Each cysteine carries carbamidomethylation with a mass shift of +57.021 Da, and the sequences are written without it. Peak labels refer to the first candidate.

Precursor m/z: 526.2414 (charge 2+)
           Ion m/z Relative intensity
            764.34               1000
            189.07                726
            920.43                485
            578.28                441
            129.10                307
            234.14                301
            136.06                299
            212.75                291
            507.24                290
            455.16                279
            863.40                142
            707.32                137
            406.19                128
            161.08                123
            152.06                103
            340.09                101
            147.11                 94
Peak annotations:
* 147.11 = y1+
* 234.14 = y2+
* 406.19 = y4+
* 507.24 = y5+
* 578.28 = y6+
* 707.32 = y7+
* 764.34 = y8+
* 863.40 = y9+
* 920.43 = y10+
* 189.07 = b2+
* 129.10 = y1-H2O+
* 161.08 = a2+
ID: MGVGEATGDSK
Conf.: 99%
Competing matches: none
Molecular formula: C41H70N12O18S; Explained intensity: 80%; From protein: Large ribosomal subunit protein uL5 (rplE, Q57CS0); Position in protein: 44-54; Species: Brucella abortus; Cleavage: one end was not made by the enzyme

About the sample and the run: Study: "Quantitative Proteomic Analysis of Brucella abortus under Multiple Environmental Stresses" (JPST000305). The sample was prepared from Brucella abortus. Recorded for this sample: strain: 104-M; material: cells. Digestion was done with trypsin. MS instrument: Q Exactive.